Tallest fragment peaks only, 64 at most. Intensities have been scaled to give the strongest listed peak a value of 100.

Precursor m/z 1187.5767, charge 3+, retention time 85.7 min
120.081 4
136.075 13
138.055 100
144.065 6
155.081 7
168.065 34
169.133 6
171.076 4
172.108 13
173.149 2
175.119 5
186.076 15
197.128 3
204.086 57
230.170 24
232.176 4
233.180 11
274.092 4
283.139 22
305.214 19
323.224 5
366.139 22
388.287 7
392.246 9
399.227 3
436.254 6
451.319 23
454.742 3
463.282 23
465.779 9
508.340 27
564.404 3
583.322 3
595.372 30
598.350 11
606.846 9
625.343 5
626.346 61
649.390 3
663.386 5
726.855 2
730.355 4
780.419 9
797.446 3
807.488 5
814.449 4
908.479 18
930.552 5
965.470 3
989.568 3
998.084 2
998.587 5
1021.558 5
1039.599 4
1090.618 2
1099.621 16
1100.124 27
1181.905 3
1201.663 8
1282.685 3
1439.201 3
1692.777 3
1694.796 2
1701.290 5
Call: (tmtpro)-EVNDTLLVNELK(tmtpro) with an N-glycan of about 1566 Da, composition not settled - 90%
Interpreted peaks: 451.32 y1, 564.40 y2, 807.49 y4, 138.06 HexNAc fragment oxonium, 144.07 HexNAc fragment oxonium, 168.07 HexNAc-2H2O oxonium, 186.08 HexNAc-H2O oxonium, 204.09 HexNAc oxonium, 366.14 HexHexNAc oxonium, 998.08 Y0 2+, 1099.62 Y1 2+, 305.21 tag ion, 998.59 Y0 2+ 13C, 1100.12 Y1 2+ 13C

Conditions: This sample is of Homo sapiens origin. Cleavage enzyme: trypsin. Mass spectrometer Orbitrap Exploris 480, fragmentation HCD.